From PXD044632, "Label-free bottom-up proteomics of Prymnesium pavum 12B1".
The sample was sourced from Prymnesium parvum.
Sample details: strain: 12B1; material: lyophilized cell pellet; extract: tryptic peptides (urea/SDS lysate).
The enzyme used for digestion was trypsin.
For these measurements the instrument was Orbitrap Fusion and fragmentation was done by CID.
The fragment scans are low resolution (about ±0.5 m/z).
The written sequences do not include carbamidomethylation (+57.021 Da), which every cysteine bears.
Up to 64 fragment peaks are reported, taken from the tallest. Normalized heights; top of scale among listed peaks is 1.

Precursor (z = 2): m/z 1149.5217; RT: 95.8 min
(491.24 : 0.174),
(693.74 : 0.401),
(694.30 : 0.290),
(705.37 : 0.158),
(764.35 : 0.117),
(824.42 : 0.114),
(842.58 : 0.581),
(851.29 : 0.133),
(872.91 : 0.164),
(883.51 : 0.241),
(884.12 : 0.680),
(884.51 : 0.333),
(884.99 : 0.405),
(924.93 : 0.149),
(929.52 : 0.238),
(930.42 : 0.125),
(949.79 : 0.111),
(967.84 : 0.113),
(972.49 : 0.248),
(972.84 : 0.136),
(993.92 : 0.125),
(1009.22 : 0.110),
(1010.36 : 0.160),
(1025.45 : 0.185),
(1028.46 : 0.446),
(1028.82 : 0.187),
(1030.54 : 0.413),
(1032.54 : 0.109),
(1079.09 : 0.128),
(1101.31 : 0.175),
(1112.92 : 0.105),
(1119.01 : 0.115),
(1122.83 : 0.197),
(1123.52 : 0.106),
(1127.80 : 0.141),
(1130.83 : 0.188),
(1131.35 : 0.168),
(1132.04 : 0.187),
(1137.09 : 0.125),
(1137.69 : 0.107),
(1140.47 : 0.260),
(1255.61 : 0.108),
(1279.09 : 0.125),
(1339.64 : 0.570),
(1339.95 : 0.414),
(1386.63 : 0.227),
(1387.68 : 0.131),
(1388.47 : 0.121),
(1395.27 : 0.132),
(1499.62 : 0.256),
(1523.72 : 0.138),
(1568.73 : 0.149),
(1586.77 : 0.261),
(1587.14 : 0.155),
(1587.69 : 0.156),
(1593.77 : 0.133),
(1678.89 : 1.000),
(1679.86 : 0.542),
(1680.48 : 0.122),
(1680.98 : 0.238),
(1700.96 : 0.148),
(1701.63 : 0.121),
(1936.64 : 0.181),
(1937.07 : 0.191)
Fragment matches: {"y5": 491.24, "y7 +TI": 705.37, "y8 +H": 842.58, "y9 +W": 1028.46, "y12 +PTL": 1339.64, "y13 +C": 1499.62, "y14 +S": 1586.77, "y15 +N": 1700.96, "y15 2+": 851.29, "y18 2+ +DSF": 1025.45, "b13": 1593.77, "b16 +TIE": 1937.07, "y8-H2O": 824.42, "y14-H2O": 1568.73, "b6-H2O": 694.30}
Proposed peptides:
1. FTDSFNSCPTLWHTIEASGK: very high, 99%
PTMs: only the fixed ones
Calculated monoisotopic mass: 2297.0423 Da
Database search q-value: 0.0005